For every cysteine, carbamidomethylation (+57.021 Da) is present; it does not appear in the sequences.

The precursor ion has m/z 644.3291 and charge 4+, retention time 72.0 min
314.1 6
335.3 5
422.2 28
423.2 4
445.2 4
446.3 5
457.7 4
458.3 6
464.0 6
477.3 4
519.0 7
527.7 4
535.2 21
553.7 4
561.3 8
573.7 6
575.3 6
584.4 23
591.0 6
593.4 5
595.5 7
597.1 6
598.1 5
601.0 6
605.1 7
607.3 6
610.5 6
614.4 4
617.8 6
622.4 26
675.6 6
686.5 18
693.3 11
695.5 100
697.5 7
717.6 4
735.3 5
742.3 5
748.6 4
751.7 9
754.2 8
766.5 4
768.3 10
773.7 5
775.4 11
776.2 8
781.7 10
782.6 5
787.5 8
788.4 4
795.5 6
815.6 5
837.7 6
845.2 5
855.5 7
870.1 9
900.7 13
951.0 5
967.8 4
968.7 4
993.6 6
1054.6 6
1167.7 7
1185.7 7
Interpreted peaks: [(314.1, "b3"), (335.3, "y2"), (422.2, "y3"), (423.2, "y3 13C"), (445.2, "b4"), (535.2, "y4"), (622.4, "y5"), (686.5, "y13-H2O++"), (693.3, "y6"), (695.5, "y13++"), (751.7, "y14++"), (775.4, "b7"), (795.5, "y15++"), (900.7, "y17++"), (951.0, "y18++"), (993.6, "y9"), (1054.6, "b10-H2O"), (1185.7, "b11")]
Putative peptide: DVVMTQTPLSLPVSLGDQASISCR
P(correct): 99%
Formula: C108H184N30O38S2 | Calculated monoisotopic mass: 2573.2829 Da | Explained intensity: 50% | Bond coverage: 13 of 23

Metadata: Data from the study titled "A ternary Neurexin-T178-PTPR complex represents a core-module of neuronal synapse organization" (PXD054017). The study's record names Mus musculus and Rattus norvegicus. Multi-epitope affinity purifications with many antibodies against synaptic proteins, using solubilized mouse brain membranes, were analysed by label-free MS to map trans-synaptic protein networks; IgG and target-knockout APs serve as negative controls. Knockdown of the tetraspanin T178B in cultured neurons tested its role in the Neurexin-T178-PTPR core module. Conditions of this sample: material: brain membrane fraction; genotype: HA-CBLN1 knock-in; treatment: affinity purification with anti-HA-CBLN1; method: Orbitrap Elite, CID top10. Digested with trypsin. The fragment scans are low resolution (about ±0.5 m/z).